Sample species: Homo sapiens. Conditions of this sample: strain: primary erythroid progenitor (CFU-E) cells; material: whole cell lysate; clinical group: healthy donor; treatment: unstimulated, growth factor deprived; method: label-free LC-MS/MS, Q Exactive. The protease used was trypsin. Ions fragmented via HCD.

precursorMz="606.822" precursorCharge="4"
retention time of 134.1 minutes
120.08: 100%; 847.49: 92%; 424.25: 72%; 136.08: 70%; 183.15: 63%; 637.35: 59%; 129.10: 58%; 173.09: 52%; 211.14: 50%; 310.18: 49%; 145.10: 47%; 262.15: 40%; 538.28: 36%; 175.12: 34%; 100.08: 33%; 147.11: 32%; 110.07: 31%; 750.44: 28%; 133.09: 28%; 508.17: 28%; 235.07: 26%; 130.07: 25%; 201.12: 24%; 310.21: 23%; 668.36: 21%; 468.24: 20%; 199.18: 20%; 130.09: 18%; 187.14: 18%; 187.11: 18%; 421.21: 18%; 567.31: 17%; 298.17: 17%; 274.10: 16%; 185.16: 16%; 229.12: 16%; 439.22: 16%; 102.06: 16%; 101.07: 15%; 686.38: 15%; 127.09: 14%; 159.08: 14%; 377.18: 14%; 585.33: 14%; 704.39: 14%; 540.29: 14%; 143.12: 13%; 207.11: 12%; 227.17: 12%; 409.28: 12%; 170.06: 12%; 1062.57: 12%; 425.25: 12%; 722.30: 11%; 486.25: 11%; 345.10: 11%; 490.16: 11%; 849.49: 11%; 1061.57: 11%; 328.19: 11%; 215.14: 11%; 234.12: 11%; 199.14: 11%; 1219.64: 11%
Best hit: ATPLSSTVTLSM(ox)SADVPLVVEYK 0.90
PTMs: oxidation on M12
Calculated mass: 2423.2505 Da
Matched intensity: 45%
Bond coverage: 8 of 22
Organism: Homo sapiens
Precursor neutral mass: 2423.259 Da
Residues whose order the peaks leave open: A1-T2, P3-V16
Assigned peaks:
  102.06 immonium E
  129.10 y1-H2O+
  130.09 y1-NH3+
  136.08 immonium Y
  145.10 a2+
  147.11 y1+
  173.09 b2+
  274.10 int. SAD
  298.17 int. PLS
  310.18 y2+
  310.21 int. VPL
  328.19 int. VVE
  409.28 int. VPLV
  421.21 y3-H2O+
  424.25 y7++
  439.22 y3+
  486.25 int. PLSST
  538.28 y4+
  637.35 y5+
  750.44 y6+
  847.49 y7+